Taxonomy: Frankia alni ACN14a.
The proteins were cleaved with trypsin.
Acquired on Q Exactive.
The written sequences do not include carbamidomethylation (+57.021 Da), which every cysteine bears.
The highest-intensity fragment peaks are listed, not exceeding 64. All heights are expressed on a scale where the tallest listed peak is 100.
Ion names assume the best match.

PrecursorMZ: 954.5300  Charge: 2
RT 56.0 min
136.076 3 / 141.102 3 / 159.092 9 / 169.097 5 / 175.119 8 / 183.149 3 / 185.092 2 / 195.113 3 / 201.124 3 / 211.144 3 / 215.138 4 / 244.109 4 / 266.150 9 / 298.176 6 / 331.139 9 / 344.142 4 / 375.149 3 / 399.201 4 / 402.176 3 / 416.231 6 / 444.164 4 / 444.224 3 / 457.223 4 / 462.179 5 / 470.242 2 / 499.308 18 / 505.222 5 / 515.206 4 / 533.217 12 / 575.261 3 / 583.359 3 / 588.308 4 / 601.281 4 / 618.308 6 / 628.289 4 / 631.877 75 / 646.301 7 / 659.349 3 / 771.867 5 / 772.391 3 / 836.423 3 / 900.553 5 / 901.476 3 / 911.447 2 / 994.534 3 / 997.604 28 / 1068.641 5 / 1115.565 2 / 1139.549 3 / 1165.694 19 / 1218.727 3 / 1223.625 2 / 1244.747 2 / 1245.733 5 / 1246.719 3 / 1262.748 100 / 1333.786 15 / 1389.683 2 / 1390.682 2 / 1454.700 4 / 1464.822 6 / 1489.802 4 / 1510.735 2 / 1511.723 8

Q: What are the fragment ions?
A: 1262.748 [y12] | 631.877 [y12++] | 997.604 [y9] | 1165.694 [y11] | 499.308 [y9++] | 1333.786 [y13] | 331.139 [SGW internal] | 266.150 [APP internal] | 159.092 [W immonium] | 175.119 [y1] | 646.301 [b6] | 1464.822 [y14] | 416.231 [a4] | 618.308 [a6] | 900.553 [y8] | 169.097 [AP internal] | 1068.641 [y10] | 462.179 [SGWM internal] | 244.109 [GW internal] | 628.289 [b6-H2O] | 195.113 [PP internal] | 375.149 [GWM internal] | 201.124 [b2] | 141.102 [AP-CO internal] | 444.224 [b4] | 575.261 [b5] | 911.447 [b9] | 1390.682 [b14-H2O] | 1244.747 [y12-H2O]

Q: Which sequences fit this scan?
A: {"LSGWMAPPAPPTTTVLLR": 0.90}

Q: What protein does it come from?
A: Bifunctional protein (Ribonuclease H/phosphoglycerate mutase) (FRAAL2221, Q0RNL6), residues 181 to 198.